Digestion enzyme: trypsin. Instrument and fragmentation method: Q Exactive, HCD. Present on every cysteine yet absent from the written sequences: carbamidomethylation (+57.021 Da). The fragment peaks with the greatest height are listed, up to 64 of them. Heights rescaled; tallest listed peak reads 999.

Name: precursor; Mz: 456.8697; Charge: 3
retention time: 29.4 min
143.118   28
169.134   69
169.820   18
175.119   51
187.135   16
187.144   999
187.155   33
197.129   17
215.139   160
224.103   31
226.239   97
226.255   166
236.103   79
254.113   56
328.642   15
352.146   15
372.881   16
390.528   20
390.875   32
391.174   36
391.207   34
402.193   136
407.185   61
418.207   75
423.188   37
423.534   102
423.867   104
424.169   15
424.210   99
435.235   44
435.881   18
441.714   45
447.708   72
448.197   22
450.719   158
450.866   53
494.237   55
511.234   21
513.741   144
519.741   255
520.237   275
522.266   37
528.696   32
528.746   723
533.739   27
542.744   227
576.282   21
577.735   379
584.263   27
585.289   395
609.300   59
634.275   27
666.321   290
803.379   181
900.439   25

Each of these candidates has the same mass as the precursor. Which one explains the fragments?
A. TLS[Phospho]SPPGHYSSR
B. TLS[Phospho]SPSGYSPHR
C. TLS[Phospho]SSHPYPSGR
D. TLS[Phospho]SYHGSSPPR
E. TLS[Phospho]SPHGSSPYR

TLS[Phospho]SPHGSSPYR (E).

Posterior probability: 90%
Runners-up: TLSS[Phospho]PHGSSPYR - 10%
What each peak is, assuming the first:
- y1, 175.119
- a2, 187.144
- b2-H2O, 197.129
- b2, 215.139
- b6(2+), 352.146
- y7(2+), 402.193
- y3-NH3, 418.207
- y11(3+), 423.188
- b8(2+), 424.169
- precursor-H3PO4(3+), 424.210
- y3, 435.235
- y8-H2O(2+), 441.714
- y8(2+), 450.719
- precursor-H2O(3+), 450.866
- y9(2+), 494.237
- y4, 522.266
- y10-H3PO4(2+), 528.746
- y10(2+), 577.735
- y11-H3PO4(2+), 585.289
- y5, 609.300
- y11(2+), 634.275
- y6, 666.321
- y7, 803.379
- y8, 900.439